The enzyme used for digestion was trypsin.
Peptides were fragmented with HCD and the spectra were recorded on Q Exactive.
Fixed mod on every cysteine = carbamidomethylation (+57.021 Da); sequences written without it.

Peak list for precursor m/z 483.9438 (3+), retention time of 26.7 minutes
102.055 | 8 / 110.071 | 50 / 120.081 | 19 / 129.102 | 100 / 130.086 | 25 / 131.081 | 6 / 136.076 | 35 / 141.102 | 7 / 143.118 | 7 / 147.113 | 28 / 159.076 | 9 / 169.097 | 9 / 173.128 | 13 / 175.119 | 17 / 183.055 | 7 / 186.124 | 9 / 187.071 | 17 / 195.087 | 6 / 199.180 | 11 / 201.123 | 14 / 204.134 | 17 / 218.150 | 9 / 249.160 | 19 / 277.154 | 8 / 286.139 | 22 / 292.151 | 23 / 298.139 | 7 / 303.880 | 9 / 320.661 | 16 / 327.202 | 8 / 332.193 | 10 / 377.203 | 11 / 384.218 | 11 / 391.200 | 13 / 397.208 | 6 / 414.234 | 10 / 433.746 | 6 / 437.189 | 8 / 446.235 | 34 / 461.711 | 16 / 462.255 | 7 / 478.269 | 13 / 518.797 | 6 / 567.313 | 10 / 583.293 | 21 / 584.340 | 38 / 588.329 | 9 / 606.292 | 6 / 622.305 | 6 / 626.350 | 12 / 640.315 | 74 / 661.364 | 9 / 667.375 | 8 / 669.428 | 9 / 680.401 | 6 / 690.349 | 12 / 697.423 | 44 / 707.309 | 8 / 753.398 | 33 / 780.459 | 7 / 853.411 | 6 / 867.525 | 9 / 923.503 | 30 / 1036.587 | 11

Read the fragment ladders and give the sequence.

A neutral mass of 1448.810 Da follows from the precursor at m/z 483.9438 with charge 3+.

The y series goes from the C-terminus, and its starting value is water plus a proton (19.018):
y1 147.113: +128.095 = K
y2 204.134: +57.021 = G
y 332.193: +128.059 = possibly Q, or A + G (order not shown)
y 446.235: +114.042 = N
y 583.293: +137.058 = H
y 640.315: +57.022 = G
y 753.398: +113.083 = L/I
y 923.503: +170.105 = possibly A + V, or G + L/I (order not shown)
y 1036.587: +113.084 = L/I
Subtract the last y ion from the whole peptide (MH+): 413.23 = a gap of unknown composition

b-ion series, N-terminus onward, starting at 1.007 (a proton):
b2 186.124: +185.117 = possibly G + K (order not shown)
b4 414.234: +228.110 = possibly D + L/I, or E + V, or M + P (order not shown)
b6 584.340: +170.106 = possibly A + V, or G + L/I (order not shown)
b7 697.423: +113.083 = L/I
b9 867.525: +170.102 = possibly A + V, or G + L/I (order not shown)

The complement of y 923.503 lies 57.02 from b 584.340: G

Sequence with mass gaps: [gap 185.117][gap 228.110]LGLLGHN[gap 128.059]GK. L stands for leucine or isoleucine, which have the same mass.

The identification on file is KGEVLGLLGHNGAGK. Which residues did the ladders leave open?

KG weighs 185.116, for the gap of 185.117.
EV weighs 228.111, for the gap of 228.110.
GA weighs 128.059, for the gap of 128.059.
Calculated mass 1448.810 Da; observed 1448.810 Da.

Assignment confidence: 0.95
Annotated peaks: immonium E (102.055); immonium H (110.071); y1-H2O (129.102); y1-NH3 (130.086); y1 (147.113); internal-GE-CO (159.076); b2-NH3 (169.097); b2 (186.124); internal-GE (187.071); internal-GH (195.087); y2 (204.134); internal-GEV (286.139); y6^2 (292.151); b3-NH3 (298.139); y7^2 (320.661); y4 (332.193); y8^2 (377.203); b4-NH3 (397.208); b4 (414.234); y9^2 (433.746); y5 (446.235); y10^2 (462.255); p-NH3^3 (478.269); y11^2 (518.797); b6-NH3 (567.313); y6 (583.293); b6 (584.340); b12^2 (588.329); y7 (640.315); y14^2 (661.364); a7 (669.428); b7-NH3 (680.401); b7 (697.423); y8 (753.398); b9 (867.525); y10 (923.503); y11 (1036.587)